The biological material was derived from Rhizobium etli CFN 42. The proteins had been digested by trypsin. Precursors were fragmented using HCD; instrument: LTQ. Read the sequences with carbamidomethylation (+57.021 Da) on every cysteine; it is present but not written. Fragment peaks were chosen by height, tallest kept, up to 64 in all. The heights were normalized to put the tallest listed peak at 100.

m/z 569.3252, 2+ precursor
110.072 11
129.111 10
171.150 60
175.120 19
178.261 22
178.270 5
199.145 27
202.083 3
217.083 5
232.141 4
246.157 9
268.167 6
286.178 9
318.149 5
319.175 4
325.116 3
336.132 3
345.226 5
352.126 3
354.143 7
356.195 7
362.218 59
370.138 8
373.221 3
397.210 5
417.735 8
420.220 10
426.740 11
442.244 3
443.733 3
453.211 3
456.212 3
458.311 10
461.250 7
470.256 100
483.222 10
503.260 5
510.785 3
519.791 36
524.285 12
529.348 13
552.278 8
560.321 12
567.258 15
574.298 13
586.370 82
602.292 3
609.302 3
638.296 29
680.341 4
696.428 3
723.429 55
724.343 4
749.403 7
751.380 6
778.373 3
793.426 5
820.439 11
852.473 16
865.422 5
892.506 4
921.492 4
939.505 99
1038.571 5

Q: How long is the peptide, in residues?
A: Number of residues: 11.

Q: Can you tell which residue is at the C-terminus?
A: Arginine, i.e. R.

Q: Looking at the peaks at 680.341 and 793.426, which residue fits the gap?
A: The interval measures 113.085 and matches leucine or isoleucine (L/I), residue mass 113.084.

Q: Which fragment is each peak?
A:
y1 +R: 175.120
y2 +A: 246.157
y3 +V: 345.226
y4 +L: 458.311
y5 +A: 529.348
y6 +G: 586.370
y7 +H: 723.429
y7²⁺: 362.218
y8 +E: 852.473
y8²⁺: 426.740
y9 +S: 939.505
y9²⁺: 470.256
y10 +V: 1038.571
y10²⁺: 519.791
b2 +VV: 199.145
b3 +S: 286.178
b5 +EH: 552.278
b6 +G: 609.302
b7 +A: 680.341
b8 +L: 793.426
y8-H2O²⁺: 417.735
y9-H2O: 921.492
y9-H2O²⁺: 461.250
y10-H2O²⁺: 510.785
b3-H2O: 268.167
a2: 171.150
a5: 524.285
precursor-H2O²⁺: 560.321
int SE: 217.083
int SEH-H2O: 336.132
int SEH: 354.143
int VSEH: 453.211
imm. H: 110.072

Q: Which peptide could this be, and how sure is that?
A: VVSEHGALVAR
Confidence: 99%
Alternatives: none found
Likely interfering peptide: EGSNLAM(+15.99)TSGR (2+), giving y2 232.141, y3 319.175, y4 420.220, y5 567.258, y6 638.296, y7 751.380, y8 865.422